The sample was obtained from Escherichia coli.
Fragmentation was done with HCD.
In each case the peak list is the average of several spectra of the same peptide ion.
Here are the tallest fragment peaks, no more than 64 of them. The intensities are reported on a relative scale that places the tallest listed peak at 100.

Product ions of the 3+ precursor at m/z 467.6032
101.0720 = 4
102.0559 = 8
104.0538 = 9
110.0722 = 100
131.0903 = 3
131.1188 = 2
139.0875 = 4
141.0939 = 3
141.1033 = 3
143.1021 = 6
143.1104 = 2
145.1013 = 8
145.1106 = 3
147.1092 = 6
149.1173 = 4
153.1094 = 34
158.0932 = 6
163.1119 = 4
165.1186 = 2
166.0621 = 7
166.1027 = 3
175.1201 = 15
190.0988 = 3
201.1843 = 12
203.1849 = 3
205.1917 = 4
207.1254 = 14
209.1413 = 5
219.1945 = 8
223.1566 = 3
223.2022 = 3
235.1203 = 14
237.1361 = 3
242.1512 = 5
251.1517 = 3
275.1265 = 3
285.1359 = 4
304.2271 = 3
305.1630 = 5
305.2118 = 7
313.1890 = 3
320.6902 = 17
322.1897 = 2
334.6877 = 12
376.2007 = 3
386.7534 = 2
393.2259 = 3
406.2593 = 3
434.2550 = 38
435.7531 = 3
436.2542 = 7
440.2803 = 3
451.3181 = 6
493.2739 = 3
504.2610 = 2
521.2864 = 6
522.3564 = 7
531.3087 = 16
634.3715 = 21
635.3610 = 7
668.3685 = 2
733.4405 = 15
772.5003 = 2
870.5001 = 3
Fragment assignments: Imm-Q 101.07, Imm-E 102.06, Imm-H 110.07, y1-NH3 158.09, y1 175.12, internal PH-CO 207.13, internal HV-CO 209.14, internal PH 235.12, internal HV 237.14, internal LQ 242.15, y2-NH3 305.16, tag ion 305.21, internal LQA 313.19, y2 322.19, b3++ 334.69, y3-NH3 376.20, y3 393.23, a1 406.26, b1 434.26, y7++ 435.75, y4-NH3 504.26, y4 521.29, b2 531.31, y5 634.37, b3 668.37, y6 733.44, y7 870.50
Match: [iTRAQ8plex]-EPHVLQAFR
Confidence: firm, 99%
Modified residues: an iTRAQ 8-plex tag on the N-terminus | Formula: C57[13C]7H101N18[15N]O16 | Theoretical neutral mass: 1399.7879 Da | Intensity explained: 61% | Bonds covered: 8 of 8 | Species: Escherichia coli | Order not fixed by the main ion series: none